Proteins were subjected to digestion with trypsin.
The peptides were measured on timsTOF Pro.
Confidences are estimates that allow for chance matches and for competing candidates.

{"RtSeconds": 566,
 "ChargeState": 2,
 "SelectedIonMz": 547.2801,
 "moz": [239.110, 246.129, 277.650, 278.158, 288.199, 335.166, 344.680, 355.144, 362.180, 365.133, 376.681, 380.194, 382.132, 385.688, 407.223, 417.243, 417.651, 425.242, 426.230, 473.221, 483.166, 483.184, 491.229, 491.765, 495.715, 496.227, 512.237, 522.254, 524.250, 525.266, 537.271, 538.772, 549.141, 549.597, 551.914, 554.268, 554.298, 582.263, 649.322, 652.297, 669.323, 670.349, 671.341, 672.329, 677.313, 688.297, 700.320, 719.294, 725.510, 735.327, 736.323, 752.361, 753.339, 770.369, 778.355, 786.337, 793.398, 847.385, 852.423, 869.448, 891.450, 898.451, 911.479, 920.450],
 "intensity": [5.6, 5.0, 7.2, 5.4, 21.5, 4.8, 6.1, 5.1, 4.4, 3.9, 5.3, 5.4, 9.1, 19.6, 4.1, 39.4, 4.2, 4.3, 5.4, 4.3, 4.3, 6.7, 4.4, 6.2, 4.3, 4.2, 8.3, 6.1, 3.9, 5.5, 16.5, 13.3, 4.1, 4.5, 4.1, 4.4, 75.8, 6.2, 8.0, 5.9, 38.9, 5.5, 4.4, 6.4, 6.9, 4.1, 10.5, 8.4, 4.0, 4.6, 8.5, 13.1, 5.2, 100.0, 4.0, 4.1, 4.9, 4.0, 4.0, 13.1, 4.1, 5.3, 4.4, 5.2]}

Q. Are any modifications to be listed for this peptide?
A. Yes, this peptide has cyclisation to pyroglutamate on the N-terminus.

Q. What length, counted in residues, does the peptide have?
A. Its length is 9 residues.

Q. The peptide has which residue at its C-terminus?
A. R, arginine.

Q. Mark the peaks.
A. 288.199 y2+, 417.243 y3+, 554.298 y4+, 277.650 y4++, 669.323 y5+, 335.166 y5++, 770.369 y6+, 385.688 y6++, 869.448 y7+, 491.765 y8++, 677.313 b6+, 537.271 y4-NH3+, 652.297 y5-NH3+, 752.361 y6-H2O+, 753.339 y6-NH3+, 376.681 y6-H2O++, 407.223 b4-H2O+, 522.254 b5-H2O+, 649.322 a6+, 538.772 parent-NH3++, 382.132 DHE internal

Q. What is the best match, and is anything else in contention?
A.
* [-18.0106]-EIVTDHELR, 0.90

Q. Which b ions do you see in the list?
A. b6.

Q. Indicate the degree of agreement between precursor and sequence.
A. A theoretical m/z of 547.2855 puts the error at -9.8 ppm.

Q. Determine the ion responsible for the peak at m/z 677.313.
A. m/z 677.313, ion b6+, the first 6 residues (EIVTDH), charge 1+.